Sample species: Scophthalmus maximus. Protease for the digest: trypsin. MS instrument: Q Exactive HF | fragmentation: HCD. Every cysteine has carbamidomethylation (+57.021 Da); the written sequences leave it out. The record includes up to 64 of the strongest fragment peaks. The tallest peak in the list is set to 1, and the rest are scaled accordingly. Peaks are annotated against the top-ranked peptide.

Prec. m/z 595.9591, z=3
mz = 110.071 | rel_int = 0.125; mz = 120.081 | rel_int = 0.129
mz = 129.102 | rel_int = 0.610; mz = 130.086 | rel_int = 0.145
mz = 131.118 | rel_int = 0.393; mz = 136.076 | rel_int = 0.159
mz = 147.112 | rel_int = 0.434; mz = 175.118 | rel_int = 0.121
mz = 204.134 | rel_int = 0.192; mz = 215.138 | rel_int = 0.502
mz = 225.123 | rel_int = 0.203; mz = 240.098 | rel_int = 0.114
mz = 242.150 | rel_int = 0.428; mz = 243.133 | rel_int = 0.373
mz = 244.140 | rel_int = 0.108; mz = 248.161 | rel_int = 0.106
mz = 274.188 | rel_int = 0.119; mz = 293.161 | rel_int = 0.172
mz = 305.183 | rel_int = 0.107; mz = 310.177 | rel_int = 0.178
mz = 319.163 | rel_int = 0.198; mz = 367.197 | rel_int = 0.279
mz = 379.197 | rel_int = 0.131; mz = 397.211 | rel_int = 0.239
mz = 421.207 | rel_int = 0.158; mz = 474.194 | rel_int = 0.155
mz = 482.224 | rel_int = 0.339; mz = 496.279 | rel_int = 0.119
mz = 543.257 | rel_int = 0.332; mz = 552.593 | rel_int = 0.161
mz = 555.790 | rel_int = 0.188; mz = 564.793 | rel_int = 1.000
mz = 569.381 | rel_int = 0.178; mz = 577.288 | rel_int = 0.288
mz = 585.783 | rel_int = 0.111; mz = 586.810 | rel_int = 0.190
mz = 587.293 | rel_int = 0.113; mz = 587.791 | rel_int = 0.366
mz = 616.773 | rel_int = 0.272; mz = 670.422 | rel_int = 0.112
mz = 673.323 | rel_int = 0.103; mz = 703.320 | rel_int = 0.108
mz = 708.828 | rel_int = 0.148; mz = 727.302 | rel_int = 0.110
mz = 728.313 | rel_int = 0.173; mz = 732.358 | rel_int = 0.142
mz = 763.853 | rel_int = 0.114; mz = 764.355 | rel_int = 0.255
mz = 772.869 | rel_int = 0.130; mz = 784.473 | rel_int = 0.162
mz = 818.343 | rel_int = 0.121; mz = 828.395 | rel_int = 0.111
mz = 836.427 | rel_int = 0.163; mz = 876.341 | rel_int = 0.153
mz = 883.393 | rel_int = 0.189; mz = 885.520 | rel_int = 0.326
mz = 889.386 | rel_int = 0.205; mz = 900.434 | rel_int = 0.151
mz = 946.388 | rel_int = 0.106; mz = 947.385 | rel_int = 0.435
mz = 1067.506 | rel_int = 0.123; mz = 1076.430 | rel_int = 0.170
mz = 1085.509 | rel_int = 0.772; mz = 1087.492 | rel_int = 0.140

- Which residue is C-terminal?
  K = lysine.

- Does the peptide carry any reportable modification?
  Yes, the peptide is modified: oxidation on M6.

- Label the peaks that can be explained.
  147.112	y1 +K
703.320	y6
818.343	y7 +D
889.386	y8 +A
1085.509	y10 +PV
543.257	y10²⁺
616.773	y11²⁺ +M(ox)
673.323	y12²⁺ +L
708.828	y13²⁺ +A
772.869	y14²⁺ +Q
242.150	b2 +LQ
129.102	y1-H2O
130.086	y1-NH3
1067.506	y10-H2O
763.853	y14-H2O²⁺
764.355	y14-NH3²⁺
828.395	y15-NH3²⁺
225.123	b2-NH3
110.071	imm H

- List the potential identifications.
  LQQALM(ox)PVADHATCSK
Assignment confidence: 99%

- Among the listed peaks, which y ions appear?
  y1, y6, y7, y8, y10, y11, y12, y13 and y14.